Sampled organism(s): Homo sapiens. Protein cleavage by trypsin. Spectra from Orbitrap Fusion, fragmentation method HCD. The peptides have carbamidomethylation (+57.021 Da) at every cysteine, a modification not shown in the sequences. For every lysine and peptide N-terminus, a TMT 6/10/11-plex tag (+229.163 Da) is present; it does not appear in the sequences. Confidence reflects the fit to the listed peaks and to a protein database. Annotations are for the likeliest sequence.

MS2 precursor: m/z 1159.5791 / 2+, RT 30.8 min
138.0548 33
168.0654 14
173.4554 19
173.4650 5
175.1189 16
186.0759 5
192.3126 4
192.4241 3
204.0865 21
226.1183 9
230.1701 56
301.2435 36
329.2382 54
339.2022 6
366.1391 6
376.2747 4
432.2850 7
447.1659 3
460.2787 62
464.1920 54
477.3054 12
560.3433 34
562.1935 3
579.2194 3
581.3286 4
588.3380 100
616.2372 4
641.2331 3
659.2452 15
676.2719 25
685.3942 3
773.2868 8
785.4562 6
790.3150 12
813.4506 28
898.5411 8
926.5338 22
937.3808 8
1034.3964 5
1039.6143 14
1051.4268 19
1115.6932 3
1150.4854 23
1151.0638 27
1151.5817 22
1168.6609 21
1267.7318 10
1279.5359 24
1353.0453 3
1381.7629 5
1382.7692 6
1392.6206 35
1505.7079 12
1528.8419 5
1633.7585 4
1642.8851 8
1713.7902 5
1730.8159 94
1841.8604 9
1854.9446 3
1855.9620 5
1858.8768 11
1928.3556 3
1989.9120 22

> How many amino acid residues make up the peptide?
Length: 17 residues.

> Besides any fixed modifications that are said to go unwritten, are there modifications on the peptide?
Modifications to report: none.

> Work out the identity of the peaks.
y1 +R 175.1189; y3 +CE 464.1920; y4 +D 579.2194; y5 +P 676.2719; y6 +N 790.3150; y7 +F 937.3808; y8 +N 1051.4268; y9 +V 1150.4854; y10 +E 1279.5359; y11 +L 1392.6206; y12 +I 1505.7079; y13 +Q 1633.7585; y14 +P 1730.8159; y15 +Q 1858.8768; y16 +M 1989.9120; b1 +V 329.2382; b2 +M 460.2787; b3 +Q 588.3380; b4 +P 685.3942; b5 +Q 813.4506; b6 +I 926.5338; b7 +L 1039.6143; b8 +E 1168.6609; b9 +V 1267.7318; b10 +N 1381.7629; b11 +F 1528.8419; b12 +N 1642.8851; y3-NH3 447.1659; y4-NH3 562.1935; y5-NH3 659.2452; y6-NH3 773.2868; y8-NH3 1034.3964; y14-NH3 1713.7902; y15-NH3 1841.8604; a1 301.2435; a2 432.2850; a3 560.3433; a5 785.4562; a6 898.5411; precursor-NH3^2+ 1151.0638; internal QP 226.1183; internal PQI 339.2022; internal PQILE 581.3286; tag ion 230.1701; b10 M+1 1382.7692

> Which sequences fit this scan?
VMQPQILEVNFNPDCER (99%)

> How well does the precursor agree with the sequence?
Taking 1159.5772 as the calculated m/z, the error equals +1.7 ppm.